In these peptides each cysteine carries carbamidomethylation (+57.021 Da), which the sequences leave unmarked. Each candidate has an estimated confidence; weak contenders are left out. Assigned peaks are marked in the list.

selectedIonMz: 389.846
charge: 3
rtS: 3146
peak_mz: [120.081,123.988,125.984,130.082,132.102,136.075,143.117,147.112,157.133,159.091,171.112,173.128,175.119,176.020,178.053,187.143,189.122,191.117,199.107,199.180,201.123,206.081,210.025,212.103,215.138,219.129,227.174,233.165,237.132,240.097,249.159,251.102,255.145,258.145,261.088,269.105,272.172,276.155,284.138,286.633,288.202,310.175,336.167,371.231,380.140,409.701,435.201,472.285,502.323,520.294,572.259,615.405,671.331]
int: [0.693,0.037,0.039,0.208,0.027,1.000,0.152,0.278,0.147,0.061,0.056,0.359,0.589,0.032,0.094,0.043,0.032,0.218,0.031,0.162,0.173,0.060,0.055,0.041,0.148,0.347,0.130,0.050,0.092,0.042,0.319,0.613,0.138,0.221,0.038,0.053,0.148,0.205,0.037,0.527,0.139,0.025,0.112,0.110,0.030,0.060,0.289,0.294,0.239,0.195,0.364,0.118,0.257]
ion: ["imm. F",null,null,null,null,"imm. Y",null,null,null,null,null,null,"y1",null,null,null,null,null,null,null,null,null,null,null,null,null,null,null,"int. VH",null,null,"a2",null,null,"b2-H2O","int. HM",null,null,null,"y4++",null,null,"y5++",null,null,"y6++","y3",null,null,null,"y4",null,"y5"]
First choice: DYAFVHMER, 99%
Modified residues: none
Calculated monoisotopic mass: 1166.5179 Da
Matched intensity: 47%
Bonds covered: 5 of 8
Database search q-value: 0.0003
Order taken from the database: D1-A3, M7-E8

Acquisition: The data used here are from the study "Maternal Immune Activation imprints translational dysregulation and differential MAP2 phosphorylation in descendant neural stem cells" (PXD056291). This sample is of Mus musculus origin. Conditions of this sample: material: neural stem cell line from fetal forebrain. Digestion protease: trypsin. The instrument was Q Exactive.